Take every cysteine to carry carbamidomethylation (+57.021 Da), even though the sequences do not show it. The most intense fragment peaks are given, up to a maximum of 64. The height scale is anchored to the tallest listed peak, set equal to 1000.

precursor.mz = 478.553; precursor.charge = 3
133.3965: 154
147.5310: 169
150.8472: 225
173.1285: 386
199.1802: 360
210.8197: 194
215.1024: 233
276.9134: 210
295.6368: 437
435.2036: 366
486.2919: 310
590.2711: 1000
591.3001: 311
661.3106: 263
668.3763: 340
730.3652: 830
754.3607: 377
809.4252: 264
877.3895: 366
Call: VDVGWSEAPEAHH
Probability correct: 90%
Modifications: none; Elemental formula: C63H88N18O21; Bond coverage: 4 of 12; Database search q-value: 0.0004; Source protein: Uncharacterized protein (FEAC_01460, A0A0D8FYK0); Residues: 15-27; Protein's organism: Ferrimicrobium acidiphilum; Observed mass: 1432.637 Da; Cleavage: one end was not made by the enzyme
Fragment ions:
133.3965: 154 = ?
147.5310: 169 = ?
150.8472: 225 = ?
173.1285: 386 = ?
199.1802: 360 = ?
210.8197: 194 = ?
215.1024: 233 = b2
276.9134: 210 = ?
295.6368: 437 = y5^2+
435.2036: 366 = PEAH internal
486.2919: 310 = ?
590.2711: 1000 = y5
591.3001: 311 = ?
661.3106: 263 = y6
668.3763: 340 = ?
730.3652: 830 = ?
754.3607: 377 = ?
809.4252: 264 = ?
877.3895: 366 = y8

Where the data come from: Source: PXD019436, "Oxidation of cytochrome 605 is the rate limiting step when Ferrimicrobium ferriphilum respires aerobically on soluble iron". This sample is of Ferrimicrobium acidiphilum DSM 19497 origin. The sample: strain: DSM 19497; material: cells. Digestion was done with trypsin. The measurements used Orbitrap Fusion as the mass spectrometer and HCD for fragmentation.